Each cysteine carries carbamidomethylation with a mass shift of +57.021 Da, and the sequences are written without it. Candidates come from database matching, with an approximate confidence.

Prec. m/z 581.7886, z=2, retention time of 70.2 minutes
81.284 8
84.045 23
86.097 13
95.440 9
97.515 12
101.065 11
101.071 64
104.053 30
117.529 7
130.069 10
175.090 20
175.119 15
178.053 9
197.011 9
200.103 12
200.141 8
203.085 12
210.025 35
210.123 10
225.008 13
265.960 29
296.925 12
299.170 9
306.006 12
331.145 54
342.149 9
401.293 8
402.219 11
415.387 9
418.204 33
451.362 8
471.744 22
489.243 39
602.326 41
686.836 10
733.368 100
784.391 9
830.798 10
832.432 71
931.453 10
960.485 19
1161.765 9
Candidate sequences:
#1 MAQVMLAGGER, 0.99
Modified residues: none
Formula: C47H83N15O15S2
Monoisotopic mass: 1161.5634 Da
Precursor error: -0.7 ppm
Explained intensity: 68%
Backbone bonds with an ion: 7 of 10
Neutral mass: 1161.563 Da
Peak labels: [(84.045, "E-H2O immonium"), (86.097, "L/I immonium"), (101.071, "Q immonium"), (104.053, "M immonium"), (175.090, "a2"), (175.119, "y1"), (200.103, "internal AQ"), (203.085, "b2"), (299.170, "internal AQV"), (331.145, "b3"), (418.204, "y4"), (471.744, "y9-H2O++"), (489.243, "y5"), (602.326, "y6"), (733.368, "y7"), (784.391, "b8-H2O"), (832.432, "y8"), (960.485, "y9")]

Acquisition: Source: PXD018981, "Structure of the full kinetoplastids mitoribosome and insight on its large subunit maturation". The study's record names Leishmania tarentolae and Trypanosoma cruzi cruzi. The protein sample was treated with trypsin for digestion. Tandem mass spectra were obtained on Q Exactive.